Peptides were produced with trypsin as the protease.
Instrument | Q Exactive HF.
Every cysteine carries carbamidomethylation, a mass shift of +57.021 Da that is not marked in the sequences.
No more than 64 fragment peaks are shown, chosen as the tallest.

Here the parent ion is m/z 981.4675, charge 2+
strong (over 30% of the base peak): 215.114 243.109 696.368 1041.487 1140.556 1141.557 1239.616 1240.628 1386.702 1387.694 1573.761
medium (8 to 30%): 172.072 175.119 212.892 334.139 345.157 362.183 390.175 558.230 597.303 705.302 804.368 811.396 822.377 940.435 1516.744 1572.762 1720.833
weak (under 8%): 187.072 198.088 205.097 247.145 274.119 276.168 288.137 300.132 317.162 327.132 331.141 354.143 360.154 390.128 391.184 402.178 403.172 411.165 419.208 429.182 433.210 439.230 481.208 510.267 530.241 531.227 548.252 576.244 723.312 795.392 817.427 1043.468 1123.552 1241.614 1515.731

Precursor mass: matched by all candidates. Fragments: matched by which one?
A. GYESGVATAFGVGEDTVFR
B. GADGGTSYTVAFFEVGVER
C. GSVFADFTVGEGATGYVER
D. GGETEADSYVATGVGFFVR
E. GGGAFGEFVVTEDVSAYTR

E, namely GGGAFGEFVVTEDVSAYTR. Tally of matched b and y ions: 1 for A, 1 for B, 2 for C, 1 for D and 20 for E.

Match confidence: 0.99
Ion assignments:
- 172.072: b3
- 175.119: y1
- 187.072: int(GE)
- 205.097: int(FG)
- 215.114: a4
- 243.109: b4
- 247.145: int(FV)
- 276.168: y2
- 334.139: int(FGE)
- 362.183: a5
- 390.175: b5
- 433.210: int(GEFV)
- 439.230: y3
- 481.208: int(FGEF)
- 510.267: y4
- 558.230: b7-H2O
- 576.244: b7
- 597.303: y5
- 696.368: y6
- 705.302: b8-H2O
- 723.312: b8
- 804.368: b9-H2O
- 811.396: y7
- 822.377: b9
- 940.435: y8
- 1041.487: y9
- 1140.556: y10
- 1141.557: y10 M+1
- 1239.616: y11
- 1240.628: y11 M+1
- 1386.702: y12
- 1515.731: y13
- 1572.762: y14